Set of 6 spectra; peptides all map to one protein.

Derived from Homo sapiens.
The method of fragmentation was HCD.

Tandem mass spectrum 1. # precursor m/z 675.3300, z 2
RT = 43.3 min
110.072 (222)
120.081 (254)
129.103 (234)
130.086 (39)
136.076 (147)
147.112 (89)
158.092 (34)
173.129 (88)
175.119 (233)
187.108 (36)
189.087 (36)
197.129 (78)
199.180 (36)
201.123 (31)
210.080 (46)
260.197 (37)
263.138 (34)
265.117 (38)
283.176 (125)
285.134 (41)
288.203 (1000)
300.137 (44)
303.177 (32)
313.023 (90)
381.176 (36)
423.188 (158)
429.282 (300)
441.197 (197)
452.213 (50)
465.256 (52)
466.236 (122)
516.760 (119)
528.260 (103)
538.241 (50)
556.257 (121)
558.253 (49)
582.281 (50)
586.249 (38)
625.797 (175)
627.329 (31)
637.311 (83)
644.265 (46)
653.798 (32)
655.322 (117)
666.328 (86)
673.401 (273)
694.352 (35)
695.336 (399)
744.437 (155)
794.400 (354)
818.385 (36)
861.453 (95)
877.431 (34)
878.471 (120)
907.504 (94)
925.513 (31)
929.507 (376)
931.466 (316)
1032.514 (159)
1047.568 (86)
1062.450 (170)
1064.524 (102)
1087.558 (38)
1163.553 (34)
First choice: VSMTHVYEDLR [very high, 99%]
Peak assignments: immonium H (110.072); immonium Y (136.076); y1-NH3 (158.092); y1 (175.119); b2 (187.108); int VY (263.138); y2 (288.203); b3-H2O (300.137); y7 2+ (466.236); y8 2+ (516.760); a5 (528.260); b5-H2O (538.241); b5 (556.257); y9 2+ (582.281); y10 2+ (625.797); a6 (627.329); b6-H2O (637.311); b6 (655.322); prec-H2O 2+ (666.328); y5 (695.336); y6 (794.400); b7 (818.385); y7 (931.466); y8 (1032.514); b9 (1062.450); y9 (1163.553)

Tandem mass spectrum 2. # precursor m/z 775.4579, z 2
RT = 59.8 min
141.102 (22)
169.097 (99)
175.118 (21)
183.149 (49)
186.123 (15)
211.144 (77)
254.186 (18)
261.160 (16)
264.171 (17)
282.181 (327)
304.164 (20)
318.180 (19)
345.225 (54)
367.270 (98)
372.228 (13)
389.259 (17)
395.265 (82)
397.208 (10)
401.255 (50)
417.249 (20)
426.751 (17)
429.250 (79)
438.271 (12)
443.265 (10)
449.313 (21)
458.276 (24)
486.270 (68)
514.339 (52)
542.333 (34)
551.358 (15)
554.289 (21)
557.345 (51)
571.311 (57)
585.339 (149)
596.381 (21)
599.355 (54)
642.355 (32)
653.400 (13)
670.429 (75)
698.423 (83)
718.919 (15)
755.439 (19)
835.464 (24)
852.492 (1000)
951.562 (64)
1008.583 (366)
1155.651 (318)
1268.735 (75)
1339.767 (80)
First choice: LPALFGVPLAPEGIR [very high, 99%]
Peak assignments: int PA-CO (141.102); int PA (169.097); y1 (175.118); a2 (183.149); b2 (211.144); a3 (254.186); int LF (261.160); b3-H2O (264.171); b3 (282.181); int FGV (304.164); int LFG (318.180); y3 (345.225); a4 (367.270); b4 (395.265); int PEGI (397.208); int LFGV (417.249); y8 2+ (426.751); int PALF (429.250); int PALFG (486.270); a5 (514.339); b5 (542.333); y5-NH3 (554.289); int PALFGV (585.339); b6 (599.355); y6 (642.355); a7 (670.429); b7 (698.423); y14 2+ (718.919); y7 (755.439); y8-NH3 (835.464); y8 (852.492); y9 (951.562); y10 (1008.583); y11 (1155.651); y12 (1268.735); y13 (1339.767)

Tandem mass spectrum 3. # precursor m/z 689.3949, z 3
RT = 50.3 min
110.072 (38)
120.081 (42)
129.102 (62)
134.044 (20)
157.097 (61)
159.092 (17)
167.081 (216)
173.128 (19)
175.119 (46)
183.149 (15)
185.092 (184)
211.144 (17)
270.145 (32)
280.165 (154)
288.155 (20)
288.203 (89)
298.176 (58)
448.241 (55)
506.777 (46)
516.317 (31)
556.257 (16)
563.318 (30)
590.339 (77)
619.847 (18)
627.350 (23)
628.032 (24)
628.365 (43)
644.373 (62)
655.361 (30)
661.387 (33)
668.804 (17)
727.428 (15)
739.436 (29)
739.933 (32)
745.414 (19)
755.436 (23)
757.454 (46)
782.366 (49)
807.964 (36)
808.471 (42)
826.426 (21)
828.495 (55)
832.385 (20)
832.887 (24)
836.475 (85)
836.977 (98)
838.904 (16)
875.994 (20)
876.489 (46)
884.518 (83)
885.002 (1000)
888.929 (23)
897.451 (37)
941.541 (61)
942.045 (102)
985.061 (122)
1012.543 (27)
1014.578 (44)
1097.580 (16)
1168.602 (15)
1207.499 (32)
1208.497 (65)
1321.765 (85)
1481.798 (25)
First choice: PSLPGHRPPIWAIQVQ[+0.9840]LR [high, 95%]
Peak assignments: immonium H (110.072); a2 (157.097); immonium W (159.092); b2-H2O (167.081); y1 (175.119); int LP-CO (183.149); b2 (185.092); int LP (211.144); b3-H2O (280.165); y2 (288.203); b3 (298.176); int PGHR (448.241); y4 (516.317); y15 3+ (590.339); b11 2+ (619.847); y5-NH3 (627.350); y16 3+ (628.032); y16 3+ iso1 (628.365); y5 (644.373); b12 2+ (655.361); y11 2+ (661.387); y12 2+ (739.436); y12 2+ iso1 (739.933); b7 (745.414); y6 (757.454); y13 2+ (807.964); y13 2+ iso1 (808.471); y7 (828.495); y14 2+ (836.475); y14 2+ iso1 (836.977); y15-NH3 2+ (876.489); y15 2+ (885.002); y16 2+ (941.541); y16 2+ iso1 (942.045); y17 2+ (985.061); y8 (1014.578); y11 (1321.765)

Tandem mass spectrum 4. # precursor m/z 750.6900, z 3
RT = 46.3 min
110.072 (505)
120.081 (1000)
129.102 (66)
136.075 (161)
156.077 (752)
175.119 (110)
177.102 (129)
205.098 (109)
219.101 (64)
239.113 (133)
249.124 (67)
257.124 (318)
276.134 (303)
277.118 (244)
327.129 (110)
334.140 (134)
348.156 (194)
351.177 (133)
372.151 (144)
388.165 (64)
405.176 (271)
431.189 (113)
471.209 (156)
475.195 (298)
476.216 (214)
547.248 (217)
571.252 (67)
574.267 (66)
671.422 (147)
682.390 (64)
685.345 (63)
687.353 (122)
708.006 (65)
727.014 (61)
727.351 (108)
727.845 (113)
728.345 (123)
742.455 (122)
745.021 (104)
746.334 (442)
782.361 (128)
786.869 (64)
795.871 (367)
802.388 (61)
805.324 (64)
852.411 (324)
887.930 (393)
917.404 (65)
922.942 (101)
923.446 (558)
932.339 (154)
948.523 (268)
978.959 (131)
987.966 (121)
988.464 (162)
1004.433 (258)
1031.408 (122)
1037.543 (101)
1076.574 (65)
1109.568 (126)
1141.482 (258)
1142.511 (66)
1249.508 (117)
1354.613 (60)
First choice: AGFEAAIVHNVHSDDLVSMTH [very high, 99%]
Peak assignments: immonium H (110.072); immonium F (120.081); y1 (156.077); int GF-CO (177.102); int GF (205.098); y2-H2O (239.113); int FE-CO (249.124); y2 (257.124); b3 (276.134); int FE (277.118); int GFE (334.140); int FEA (348.156); int VHN (351.177); y3 (388.165); b4 (405.176); y4 (475.195); b5 (476.216); b6 (547.248); y10 2+ (571.252); y5 (574.267); y6 (687.353); y19 3+ (708.006); y20 3+ (727.014); y20 3+ iso1 (727.351); prec-NH3 3+ (745.021); y13 2+ (746.334); b15 2+ (782.361); y14-H2O 2+ (786.869); y14 2+ (795.871); y7 (802.388); y15 2+ (852.411); y16 2+ (887.930); y8 (917.404); b18-H2O 2+ (922.942); y17 2+ (923.446); y18-H2O 2+ (978.959); y18 2+ (987.966); b19-H2O 2+ (988.464); y9 (1004.433); b11 (1109.568); y10 (1141.482); y12 (1354.613)

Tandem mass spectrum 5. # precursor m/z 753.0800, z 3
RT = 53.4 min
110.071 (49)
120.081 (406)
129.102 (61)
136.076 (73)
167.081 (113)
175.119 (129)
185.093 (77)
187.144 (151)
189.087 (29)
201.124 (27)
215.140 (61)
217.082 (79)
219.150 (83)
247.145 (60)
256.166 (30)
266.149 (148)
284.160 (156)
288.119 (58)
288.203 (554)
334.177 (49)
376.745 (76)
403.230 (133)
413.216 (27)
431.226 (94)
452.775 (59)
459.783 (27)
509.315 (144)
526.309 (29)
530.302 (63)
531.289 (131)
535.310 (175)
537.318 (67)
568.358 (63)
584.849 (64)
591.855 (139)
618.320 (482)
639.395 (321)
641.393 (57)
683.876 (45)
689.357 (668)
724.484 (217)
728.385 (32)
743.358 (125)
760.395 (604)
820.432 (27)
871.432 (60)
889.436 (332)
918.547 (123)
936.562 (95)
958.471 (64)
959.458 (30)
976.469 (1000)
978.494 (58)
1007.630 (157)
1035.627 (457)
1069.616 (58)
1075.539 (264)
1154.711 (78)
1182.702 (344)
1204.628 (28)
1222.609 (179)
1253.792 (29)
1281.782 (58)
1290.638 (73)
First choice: LRGQIAIPSVFVSEAASQDLR [very high, 99%]
Peak assignments: immonium F (120.081); int PS-H2O (167.081); y1 (175.119); int PS (185.093); int SE-CO (189.087); int SE (217.082); int VF-CO (219.150); int VF (247.145); y4 2+ (266.149); int PSV (284.160); int SEA (288.119); y2 (288.203); int SVF (334.177); b7 2+ (376.745); y3 (403.230); int PSVF (431.226); b9-H2O 2+ (459.783); b10-H2O 2+ (509.315); y4 (531.289); b5 (568.358); b11 2+ (591.855); y5 (618.320); b6 (639.395); b12 2+ (641.393); y6 (689.357); y7 (760.395); y8-H2O (871.432); y8 (889.436); b9-H2O (918.547); b9 (936.562); y9-H2O (958.471); y9 (976.469); b10 (1035.627); y10 (1075.539); a11 (1154.711); b11 (1182.702); y11 (1222.609); b12 (1281.782)

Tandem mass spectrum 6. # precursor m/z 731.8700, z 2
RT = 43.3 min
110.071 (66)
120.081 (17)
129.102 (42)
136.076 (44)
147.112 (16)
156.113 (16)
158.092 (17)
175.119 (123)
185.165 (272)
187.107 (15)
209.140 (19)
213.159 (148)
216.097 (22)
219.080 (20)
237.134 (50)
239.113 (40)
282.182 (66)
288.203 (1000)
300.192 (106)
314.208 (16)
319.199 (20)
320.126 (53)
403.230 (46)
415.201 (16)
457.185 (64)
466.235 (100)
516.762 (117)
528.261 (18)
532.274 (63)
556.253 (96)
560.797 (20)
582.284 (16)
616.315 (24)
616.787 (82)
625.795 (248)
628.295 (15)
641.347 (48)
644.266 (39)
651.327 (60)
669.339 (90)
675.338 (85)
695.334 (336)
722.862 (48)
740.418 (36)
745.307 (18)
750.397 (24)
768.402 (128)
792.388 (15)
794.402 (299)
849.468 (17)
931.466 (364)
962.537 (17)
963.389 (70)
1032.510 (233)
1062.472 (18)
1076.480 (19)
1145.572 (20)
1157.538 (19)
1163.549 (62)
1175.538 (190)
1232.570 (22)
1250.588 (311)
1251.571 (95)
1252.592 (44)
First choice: LVSMTHVYEDLR [very high, 99%]
Peak assignments: immonium H (110.071); immonium Y (136.076); y1-NH3 (158.092); y1 (175.119); a2 (185.165); int VS (187.107); int HV-CO (209.140); b2 (213.159); int SM (219.080); int HV (237.134); int TH (239.113); b3-H2O (282.182); y2 (288.203); b3 (300.192); int SMT (320.126); y3 (403.230); int SMTH (457.185); b8 2+ (466.235); y8 2+ (516.762); b5 (532.274); y9 2+ (582.284); y10-H2O 2+ (616.787); y10 2+ (625.795); a6 (641.347); b6-H2O (651.327); b6 (669.339); y5 (695.334); prec-H2O 2+ (722.862); b7-H2O (750.397); b7 (768.402); y6 (794.402); b8 (931.466); y8 (1032.510); b10-H2O (1157.538); y9 (1163.549); b10 (1175.538); y10-H2O (1232.570); y10 (1250.588)

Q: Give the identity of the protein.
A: E3 ubiquitin-protein ligase ZNRF4 (ZNRF4, Q8WWF5).

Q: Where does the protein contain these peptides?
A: LPALFGVPLAPEGIR (116-130), AGFEAAIVHNVHSDDLVSMTH (178-198), LVSMTHVYEDLR (193-204), VSMTHVYEDLR (194-204), LRGQIAIPSVFVSEAASQDLR (203-223), PSLPGHRPPIWAIQVQLR (374-391).

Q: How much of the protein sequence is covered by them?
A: 79 of 429 residues (18%).